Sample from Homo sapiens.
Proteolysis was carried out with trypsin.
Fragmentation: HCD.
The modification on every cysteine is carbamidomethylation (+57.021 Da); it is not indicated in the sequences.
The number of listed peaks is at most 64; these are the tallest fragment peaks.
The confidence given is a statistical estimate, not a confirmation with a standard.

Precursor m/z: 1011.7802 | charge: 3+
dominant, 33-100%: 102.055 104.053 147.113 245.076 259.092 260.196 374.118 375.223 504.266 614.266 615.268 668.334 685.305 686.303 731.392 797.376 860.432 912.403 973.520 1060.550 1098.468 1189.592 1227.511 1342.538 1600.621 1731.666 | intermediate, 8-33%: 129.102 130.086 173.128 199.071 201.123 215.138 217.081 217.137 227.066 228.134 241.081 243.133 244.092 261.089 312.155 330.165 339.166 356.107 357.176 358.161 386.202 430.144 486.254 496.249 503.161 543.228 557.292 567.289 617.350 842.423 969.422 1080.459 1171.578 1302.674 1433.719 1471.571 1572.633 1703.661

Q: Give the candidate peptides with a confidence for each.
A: (pyro)-QVERATEDGEEDEEMIESIENLEDLK (very high)

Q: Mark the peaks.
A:
- y1, 147.113
- y2, 260.196
- y3, 375.223
- y4, 504.266
- y5, 617.350
- y6, 731.392
- y7, 860.432
- y8, 973.520
- y9, 1060.550
- y10, 1189.592
- y11, 1302.674
- y12, 1433.719
- b4, 496.249
- b5, 567.289
- b6, 668.334
- b7, 797.376
- b8, 912.403
- b9, 969.422
- b10, 1098.468
- b11, 1227.511
- b12, 1342.538
- b13, 1471.571
- b14, 1600.621
- b15, 1731.666
- y1-H2O, 129.102
- y1-NH3, 130.086
- y4-H2O, 486.254
- y7-H2O, 842.423
- y10-H2O, 1171.578
- b10-H2O, 1080.459
- a3, 312.155
- a14, 1572.633
- a15, 1703.661
- SI-CO internal, 173.128
- ES-H2O internal, 199.071
- SI internal, 201.123
- IE-CO internal, 215.138
- ES internal, 217.081
- ED-H2O internal, 227.066
- NL internal, 228.134
- EE-H2O internal, 241.081
- IE internal, 243.133
- EN internal, 244.092
- ED internal, 245.076
- EE internal, 259.092
- EM internal, 261.089
- IES internal, 330.165
- IEN-H2O internal, 339.166
- EED-H2O internal, 356.107
- IEN internal, 357.176
- LED internal, 358.161
- EED internal, 374.118
- EEDE internal, 503.161
- immonium E, 102.055
- immonium M, 104.053

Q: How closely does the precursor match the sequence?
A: The m/z calculates to 1011.7837, so the error is -3.4 ppm.

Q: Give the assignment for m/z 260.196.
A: mz=260.196; ion=y2; description=the last 2 residues (LK), charge 1+

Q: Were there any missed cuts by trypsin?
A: 1 altogether: after R4.